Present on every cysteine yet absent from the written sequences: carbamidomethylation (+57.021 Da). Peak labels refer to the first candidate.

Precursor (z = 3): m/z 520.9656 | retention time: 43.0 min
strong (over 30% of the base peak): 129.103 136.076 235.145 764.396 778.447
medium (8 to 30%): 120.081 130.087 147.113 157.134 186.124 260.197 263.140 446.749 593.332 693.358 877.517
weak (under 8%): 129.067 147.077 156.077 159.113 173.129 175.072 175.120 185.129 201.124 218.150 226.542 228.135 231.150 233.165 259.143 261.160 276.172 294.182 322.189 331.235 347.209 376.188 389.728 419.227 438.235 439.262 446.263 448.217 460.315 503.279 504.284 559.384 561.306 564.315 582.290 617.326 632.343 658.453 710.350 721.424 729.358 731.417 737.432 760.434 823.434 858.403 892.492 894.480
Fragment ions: 129.10 (y1-H2O), 147.11 (y1), 130.09 (y1-NH3), 260.20 (y2), 147.08 (a2), 559.38 (y5), 175.07 (b2), 460.32 (y4), 658.45 (y6), 737.43 (y13²⁺)
Peptide call: SSEEKVDKVVSILK
Match confidence: fairly high, 90%
PTMs: none; Chemical formula: C68H121N17O24; Share of listed intensity explained: 27%; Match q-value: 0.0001; Protein match: Metal-dependent hydrolase, beta-lactamase superfamily II (Ferpe_0562, H9UB04); Residues: 225-238; Precursor neutral mass: 1559.875 Da; Order not fixed by the main ion series: E3-K8, S11-I12

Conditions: Species sampled: Fervidobacterium pennivorans DSM 9078. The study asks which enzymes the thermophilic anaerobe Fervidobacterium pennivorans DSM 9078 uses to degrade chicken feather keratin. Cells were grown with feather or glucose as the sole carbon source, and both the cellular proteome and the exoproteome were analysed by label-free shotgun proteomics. Experimental condition: strain: DSM 9078; genome: CP003260. The protease here was trypsin. The measurements were made on Orbitrap Exploris 480.